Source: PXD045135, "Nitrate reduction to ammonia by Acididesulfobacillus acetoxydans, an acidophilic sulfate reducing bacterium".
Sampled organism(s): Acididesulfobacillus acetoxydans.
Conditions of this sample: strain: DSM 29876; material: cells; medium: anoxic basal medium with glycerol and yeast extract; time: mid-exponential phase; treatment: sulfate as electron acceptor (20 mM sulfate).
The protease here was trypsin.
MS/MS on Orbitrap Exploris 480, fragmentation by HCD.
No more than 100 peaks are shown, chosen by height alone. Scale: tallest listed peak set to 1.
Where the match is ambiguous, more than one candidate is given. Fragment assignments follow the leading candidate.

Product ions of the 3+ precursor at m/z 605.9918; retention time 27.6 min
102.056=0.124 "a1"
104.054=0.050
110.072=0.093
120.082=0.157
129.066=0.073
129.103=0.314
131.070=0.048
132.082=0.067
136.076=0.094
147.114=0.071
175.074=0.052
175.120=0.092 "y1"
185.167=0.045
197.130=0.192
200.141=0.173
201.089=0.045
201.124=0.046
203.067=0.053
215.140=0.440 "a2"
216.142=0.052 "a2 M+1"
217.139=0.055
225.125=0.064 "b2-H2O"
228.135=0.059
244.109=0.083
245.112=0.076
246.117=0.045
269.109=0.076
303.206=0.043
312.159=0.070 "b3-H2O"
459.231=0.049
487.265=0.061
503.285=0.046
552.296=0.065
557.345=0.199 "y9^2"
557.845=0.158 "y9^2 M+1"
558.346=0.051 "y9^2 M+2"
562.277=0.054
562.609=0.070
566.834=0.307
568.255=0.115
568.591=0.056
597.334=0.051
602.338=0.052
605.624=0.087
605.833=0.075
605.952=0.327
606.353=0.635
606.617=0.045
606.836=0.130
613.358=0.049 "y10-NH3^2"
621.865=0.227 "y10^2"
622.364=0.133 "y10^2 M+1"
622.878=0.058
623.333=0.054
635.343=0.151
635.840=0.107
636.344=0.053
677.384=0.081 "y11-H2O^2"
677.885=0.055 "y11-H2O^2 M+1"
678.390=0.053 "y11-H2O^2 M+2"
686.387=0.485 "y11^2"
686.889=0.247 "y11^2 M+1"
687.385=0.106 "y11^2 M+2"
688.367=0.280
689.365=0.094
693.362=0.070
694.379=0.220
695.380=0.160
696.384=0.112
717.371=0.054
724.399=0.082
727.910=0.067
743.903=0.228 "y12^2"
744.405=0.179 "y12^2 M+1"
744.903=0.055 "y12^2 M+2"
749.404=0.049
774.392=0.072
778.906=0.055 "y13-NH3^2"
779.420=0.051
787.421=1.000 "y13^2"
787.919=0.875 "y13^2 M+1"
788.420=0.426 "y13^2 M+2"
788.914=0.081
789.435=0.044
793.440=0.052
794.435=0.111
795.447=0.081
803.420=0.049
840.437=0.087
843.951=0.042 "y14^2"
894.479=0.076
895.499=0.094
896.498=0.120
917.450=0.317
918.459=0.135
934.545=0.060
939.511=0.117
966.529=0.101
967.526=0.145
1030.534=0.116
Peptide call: EISDEEAEELLKRVR - 99%
Modified residues: none
Formula: C76H130N22O29
Precursor mass error: +8.9 ppm
Cleavages seen: 7 of 14
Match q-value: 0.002
Source protein: 2-isopropylmalate synthase 2 (DEACI_2848, A0A8S0VXX2)
Precursor neutral mass: 1814.954 Da
Residues whose order the peaks leave open: A7-V14